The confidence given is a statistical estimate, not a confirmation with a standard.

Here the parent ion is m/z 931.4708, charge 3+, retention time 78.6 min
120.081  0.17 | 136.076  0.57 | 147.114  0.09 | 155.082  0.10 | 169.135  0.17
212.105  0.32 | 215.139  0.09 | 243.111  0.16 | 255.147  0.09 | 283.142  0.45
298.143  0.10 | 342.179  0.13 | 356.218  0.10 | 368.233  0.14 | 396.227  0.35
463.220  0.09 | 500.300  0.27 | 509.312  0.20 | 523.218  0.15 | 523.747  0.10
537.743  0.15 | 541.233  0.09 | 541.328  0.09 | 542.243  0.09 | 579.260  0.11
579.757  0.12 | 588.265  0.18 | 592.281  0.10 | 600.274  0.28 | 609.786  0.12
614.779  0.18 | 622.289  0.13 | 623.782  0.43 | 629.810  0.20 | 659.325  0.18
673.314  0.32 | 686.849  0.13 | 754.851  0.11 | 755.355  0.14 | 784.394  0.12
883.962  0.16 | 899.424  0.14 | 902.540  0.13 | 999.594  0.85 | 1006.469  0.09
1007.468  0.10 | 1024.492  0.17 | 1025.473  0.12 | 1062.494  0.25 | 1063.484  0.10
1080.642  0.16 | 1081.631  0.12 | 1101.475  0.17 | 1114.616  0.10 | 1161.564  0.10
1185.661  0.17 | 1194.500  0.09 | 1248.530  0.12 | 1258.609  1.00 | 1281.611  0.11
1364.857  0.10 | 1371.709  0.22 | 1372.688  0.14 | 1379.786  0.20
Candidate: YPSNM[Oxidation]SAHGLTAVYVADPPDVIAFLK (probable)
Error: +0.5 ppm
Organism: Saccharomyces cerevisiae
Precursor neutral mass: 2791.391 Da
Ion assignments:
120.081: Imm-F
136.076: Imm-Y
147.114: y1
215.139: internal LT
243.111: b2-H2O
500.300: y9 2+
537.743: b10 2+
579.260: b11-H2O 2+
579.757: b11-NH3 2+
588.265: b11 2+
614.779: b12-H2O 2+
623.782: b12 2+
673.314: b13 2+
754.851: b14 2+
755.355: b14 2+ 13C
902.540: y8
999.594: y9
1114.616: y10
1185.661: y11
1258.609: b24-NH3 2+
Probably co-isolated: QNVDTVFGYPGGAILPVYDAIHNSDK/3 at m/z 930.80, with b3 342.179, y4 463.220, y5 600.274, y7 784.394, y8 899.424, y9 1062.494, y10 1161.564

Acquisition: Organism of origin: Saccharomyces cerevisiae. Sample conditions: material: mitochondria; genotype: fmp40 deletion; method: Orbitrap Exploris 480, DDA positive mode. For digestion, trypsin was used. Ions fragmented via HCD.